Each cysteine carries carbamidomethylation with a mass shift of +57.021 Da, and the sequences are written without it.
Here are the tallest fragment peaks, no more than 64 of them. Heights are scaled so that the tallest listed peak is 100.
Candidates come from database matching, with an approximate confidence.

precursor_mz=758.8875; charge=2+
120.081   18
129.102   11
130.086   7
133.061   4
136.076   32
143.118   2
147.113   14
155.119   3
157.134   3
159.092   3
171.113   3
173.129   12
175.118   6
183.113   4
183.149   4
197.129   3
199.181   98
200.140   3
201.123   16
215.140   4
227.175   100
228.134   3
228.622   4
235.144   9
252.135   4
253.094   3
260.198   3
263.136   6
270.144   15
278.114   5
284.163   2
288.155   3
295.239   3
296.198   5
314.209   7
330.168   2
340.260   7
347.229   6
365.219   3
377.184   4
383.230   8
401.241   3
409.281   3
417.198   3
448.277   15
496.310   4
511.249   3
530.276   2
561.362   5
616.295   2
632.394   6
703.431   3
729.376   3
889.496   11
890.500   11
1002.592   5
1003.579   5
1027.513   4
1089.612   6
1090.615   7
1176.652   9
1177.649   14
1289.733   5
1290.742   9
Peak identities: 136.076: Y immonium, 120.081: F immonium, 147.113: y1, 129.102: y1-H2O, 235.144: a2, 130.086: y1-NH3, 263.136: b2, 377.184: b3, 1027.513: y9, 330.168: y6-NH3 2+, 530.276: y5-NH3
Peptide candidates: {"VYNLGFFEDVSVK": "90%"}
Modified residues: none
Chemical formula: C72H105N15O21
Precursor mass error: -0.3 ppm
Share of listed intensity explained: 19%
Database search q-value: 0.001
Measured neutral mass: 1515.760 Da
Likely interfering peptide: ILLSSLEGAAITSIK (2+), giving 227.175: b2, 260.198: y2, 340.260: b3, 347.229: y3, 448.277: y4, 561.362: y5, 632.394: y6, 703.431: y7, 889.496: y9, 1089.612: y11, 1176.652: y12, 1289.733: y13

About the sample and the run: Proteolysis: trypsin. How were the spectra acquired? On Q Exactive HF, using HCD.